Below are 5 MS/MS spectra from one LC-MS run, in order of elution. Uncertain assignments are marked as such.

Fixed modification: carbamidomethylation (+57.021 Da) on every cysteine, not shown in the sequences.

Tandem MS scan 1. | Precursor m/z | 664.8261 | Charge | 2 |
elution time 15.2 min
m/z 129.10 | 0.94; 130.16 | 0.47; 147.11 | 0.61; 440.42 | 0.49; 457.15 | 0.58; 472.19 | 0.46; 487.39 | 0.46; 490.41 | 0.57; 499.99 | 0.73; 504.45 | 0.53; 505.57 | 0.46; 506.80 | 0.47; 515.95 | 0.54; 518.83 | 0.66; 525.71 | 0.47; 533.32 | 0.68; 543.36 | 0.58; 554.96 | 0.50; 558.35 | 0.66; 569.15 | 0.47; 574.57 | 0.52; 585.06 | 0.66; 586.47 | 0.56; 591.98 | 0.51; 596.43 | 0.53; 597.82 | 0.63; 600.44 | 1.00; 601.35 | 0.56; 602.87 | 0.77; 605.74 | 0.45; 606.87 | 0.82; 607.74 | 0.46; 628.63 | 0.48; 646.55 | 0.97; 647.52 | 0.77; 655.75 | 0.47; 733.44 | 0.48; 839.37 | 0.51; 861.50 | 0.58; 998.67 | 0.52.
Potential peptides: not identified

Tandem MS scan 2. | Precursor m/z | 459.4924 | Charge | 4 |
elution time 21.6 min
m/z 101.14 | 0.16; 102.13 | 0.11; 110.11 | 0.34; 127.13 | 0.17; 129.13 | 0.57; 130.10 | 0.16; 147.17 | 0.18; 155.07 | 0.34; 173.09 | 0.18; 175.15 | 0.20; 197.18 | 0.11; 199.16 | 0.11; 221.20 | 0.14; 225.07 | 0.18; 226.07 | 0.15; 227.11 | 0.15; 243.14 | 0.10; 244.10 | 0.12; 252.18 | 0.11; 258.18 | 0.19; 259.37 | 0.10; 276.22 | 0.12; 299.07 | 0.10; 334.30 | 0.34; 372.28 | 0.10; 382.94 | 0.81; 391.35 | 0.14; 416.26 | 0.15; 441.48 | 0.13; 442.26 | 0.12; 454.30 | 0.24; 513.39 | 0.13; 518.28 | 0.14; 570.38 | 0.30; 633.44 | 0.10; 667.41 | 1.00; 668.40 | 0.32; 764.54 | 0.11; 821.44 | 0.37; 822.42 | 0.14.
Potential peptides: none found

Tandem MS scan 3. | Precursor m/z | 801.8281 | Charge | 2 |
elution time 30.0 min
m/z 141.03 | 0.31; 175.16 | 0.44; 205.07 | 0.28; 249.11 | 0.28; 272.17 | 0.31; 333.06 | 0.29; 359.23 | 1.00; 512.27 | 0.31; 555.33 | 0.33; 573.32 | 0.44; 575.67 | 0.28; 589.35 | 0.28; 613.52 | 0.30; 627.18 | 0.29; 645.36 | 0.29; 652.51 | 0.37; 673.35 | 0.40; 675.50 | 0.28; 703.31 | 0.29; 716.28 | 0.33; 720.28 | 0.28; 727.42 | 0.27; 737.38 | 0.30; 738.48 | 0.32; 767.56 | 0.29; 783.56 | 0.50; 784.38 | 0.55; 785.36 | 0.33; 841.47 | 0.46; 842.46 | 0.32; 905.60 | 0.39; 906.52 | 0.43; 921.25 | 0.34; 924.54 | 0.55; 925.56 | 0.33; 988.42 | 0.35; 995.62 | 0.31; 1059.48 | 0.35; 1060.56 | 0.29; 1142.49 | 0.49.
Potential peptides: unidentified

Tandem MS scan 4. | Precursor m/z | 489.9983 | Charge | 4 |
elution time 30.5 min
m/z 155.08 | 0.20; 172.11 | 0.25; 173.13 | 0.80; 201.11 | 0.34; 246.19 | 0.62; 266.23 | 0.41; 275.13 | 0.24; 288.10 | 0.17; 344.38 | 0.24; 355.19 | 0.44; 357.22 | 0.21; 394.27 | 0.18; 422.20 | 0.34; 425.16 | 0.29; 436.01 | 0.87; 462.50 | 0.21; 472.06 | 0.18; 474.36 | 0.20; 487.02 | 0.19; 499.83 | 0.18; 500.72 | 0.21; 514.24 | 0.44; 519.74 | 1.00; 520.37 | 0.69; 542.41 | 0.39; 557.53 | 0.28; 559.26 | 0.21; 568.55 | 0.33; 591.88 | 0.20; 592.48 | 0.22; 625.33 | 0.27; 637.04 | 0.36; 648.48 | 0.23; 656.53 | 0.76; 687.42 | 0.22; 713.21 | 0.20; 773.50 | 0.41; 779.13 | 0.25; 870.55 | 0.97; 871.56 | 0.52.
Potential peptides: not identified

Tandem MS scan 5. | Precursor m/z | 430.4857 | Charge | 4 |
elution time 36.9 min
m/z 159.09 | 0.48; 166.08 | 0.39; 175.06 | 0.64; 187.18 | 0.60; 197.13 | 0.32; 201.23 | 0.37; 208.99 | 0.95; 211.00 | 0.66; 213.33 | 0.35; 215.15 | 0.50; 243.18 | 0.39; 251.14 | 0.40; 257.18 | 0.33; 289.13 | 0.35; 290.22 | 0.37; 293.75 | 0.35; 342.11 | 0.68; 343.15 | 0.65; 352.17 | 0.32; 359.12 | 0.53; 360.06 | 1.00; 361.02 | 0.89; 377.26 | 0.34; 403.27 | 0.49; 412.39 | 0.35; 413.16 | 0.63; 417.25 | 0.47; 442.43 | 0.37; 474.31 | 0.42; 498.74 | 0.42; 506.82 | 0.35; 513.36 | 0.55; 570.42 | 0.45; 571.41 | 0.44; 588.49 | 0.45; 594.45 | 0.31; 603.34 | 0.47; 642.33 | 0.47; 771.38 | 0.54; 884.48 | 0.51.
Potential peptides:
1. IHTLELKLEESHNR | 99%
Chemical formula: C74H123N23O24 | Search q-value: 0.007
Matched peaks:
175.06 y_1
251.14 b_2
289.13 y_2
352.17 b_3
506.82 y_8^2+
513.36 y_4
594.45 b_5
642.33 y_5
771.38 y_6
884.48 y_7

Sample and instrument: The origin of the sample is Mus musculus. The proteins underwent trypsin digestion. Fragments were measured at unit resolution, so match them within 0.5 m/z.